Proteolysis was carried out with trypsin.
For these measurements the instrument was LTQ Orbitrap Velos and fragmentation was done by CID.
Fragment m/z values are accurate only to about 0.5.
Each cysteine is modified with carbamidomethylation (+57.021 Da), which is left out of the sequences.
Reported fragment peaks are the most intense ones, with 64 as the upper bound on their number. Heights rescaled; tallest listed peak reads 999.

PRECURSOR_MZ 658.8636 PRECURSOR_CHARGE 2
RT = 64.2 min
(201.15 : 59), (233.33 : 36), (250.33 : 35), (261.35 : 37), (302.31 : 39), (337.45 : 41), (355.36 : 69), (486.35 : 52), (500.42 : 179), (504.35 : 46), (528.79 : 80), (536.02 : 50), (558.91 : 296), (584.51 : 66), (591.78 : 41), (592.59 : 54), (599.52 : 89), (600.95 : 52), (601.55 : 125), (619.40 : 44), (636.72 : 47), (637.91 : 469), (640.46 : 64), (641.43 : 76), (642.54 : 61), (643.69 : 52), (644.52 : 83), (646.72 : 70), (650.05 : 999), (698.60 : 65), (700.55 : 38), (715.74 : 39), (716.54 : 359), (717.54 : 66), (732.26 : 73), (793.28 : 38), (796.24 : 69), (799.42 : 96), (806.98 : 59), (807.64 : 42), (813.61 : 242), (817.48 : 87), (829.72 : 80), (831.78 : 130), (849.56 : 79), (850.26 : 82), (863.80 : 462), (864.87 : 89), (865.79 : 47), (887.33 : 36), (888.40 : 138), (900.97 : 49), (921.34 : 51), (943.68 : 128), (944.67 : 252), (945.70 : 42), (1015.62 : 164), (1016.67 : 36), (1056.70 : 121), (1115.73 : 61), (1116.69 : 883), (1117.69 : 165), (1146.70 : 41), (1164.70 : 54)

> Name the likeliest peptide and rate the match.
1) TVTAMDVVYALK(+6) [99%]

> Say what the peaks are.
m/z 201.15: b2
m/z 302.31: b3
m/z 337.45: y3
m/z 355.36: b4-H2O
m/z 486.35: b5-H2O
m/z 500.42: y4
m/z 504.35: b5
m/z 558.91: y10^2+
m/z 599.52: y5
m/z 619.40: b6
m/z 650.05: precursor-H2O^2+
m/z 698.60: y6
m/z 700.55: b7-H2O
m/z 799.42: b8-H2O
m/z 813.61: y7
m/z 817.48: b8
m/z 944.67: y8
m/z 945.70: y8 isotope
m/z 1015.62: y9
m/z 1016.67: y9 isotope
m/z 1116.69: y10
m/z 1117.69: y10 isotope
m/z 1146.70: b11-H2O
m/z 1164.70: b11

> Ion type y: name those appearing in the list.
y3, y4, y5, y6, y7, y8, y9 and y10.

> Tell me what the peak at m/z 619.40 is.
The annotation at m/z 619.40 is b6, which stands for the first 6 residues (TVTAMD), charge 1+.

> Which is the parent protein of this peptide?
Histone H4 (H4C1, P62805), residues 81 to 92.

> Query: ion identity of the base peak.
The ion precursor-H2O^2+ accounts for m/z 650.05: the whole peptide after loss of water.